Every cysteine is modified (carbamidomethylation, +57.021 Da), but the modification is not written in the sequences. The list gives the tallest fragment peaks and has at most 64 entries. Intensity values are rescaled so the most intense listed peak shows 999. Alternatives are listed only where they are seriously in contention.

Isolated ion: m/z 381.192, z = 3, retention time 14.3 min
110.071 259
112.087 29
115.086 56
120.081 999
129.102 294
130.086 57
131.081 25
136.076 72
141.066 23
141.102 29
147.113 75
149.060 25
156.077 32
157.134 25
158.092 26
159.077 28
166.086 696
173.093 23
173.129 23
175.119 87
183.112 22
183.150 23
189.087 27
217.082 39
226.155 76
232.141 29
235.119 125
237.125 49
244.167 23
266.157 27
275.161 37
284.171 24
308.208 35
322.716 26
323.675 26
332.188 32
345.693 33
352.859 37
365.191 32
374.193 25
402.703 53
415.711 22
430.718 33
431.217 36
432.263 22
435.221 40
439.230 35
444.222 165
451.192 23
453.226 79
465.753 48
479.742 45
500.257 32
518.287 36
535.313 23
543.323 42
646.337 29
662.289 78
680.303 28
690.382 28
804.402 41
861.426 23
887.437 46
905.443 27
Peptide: PKPHSEAGTAF (0.95)
Molecular formula: C51H76N14O16
Theoretical neutral mass: 1140.5564 Da
Explained intensity: 62%
Bonds covered: 5 of 10
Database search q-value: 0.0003
Source protein: Pyruvate kinase PKM (Pkm, P52480)
Position in protein: 2-12
Observed mass: 1140.554 Da
Termini: one end was not made by the enzyme
Order not fixed by the main ion series: P1-K2, P3-A7
Peak assignments: 110.071 is imm(H), 120.081 is imm(F), 131.081 is int(GT-CO), 141.066 is int(GT-H2O), 159.077 is int(GT), 166.086 is y1, 173.093 is int(TA), 189.087 is int(SE-CO), 217.082 is int(SE), 226.155 is b2, 235.119 is int(PH), 237.125 is y2, 365.191 is b7-H2O 2+, 374.193 is b7 2+, 402.703 is b8 2+, 444.222 is b9-H2O 2+, 451.192 is int(PHSE), 453.226 is b9 2+, 479.742 is b10-H2O 2+, 804.402 is b8, 887.437 is b9-H2O, 905.443 is b9

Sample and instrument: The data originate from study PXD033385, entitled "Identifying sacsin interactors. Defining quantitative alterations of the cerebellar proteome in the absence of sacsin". The study covers Homo sapiens and Mus musculus. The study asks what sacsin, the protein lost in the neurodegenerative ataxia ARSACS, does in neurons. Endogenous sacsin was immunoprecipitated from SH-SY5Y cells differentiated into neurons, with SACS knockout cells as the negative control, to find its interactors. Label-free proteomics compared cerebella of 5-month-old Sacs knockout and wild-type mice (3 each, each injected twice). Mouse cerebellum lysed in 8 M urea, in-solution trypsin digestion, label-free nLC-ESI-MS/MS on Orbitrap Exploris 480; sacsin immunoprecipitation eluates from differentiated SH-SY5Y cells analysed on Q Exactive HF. Sample details: strain: C57BL/6; material: cerebellum; genotype: Sacs knockout; extract: whole tissue lysate (8 M urea); method: Orbitrap Exploris 480. Enzyme: trypsin. Fragmentation = HCD.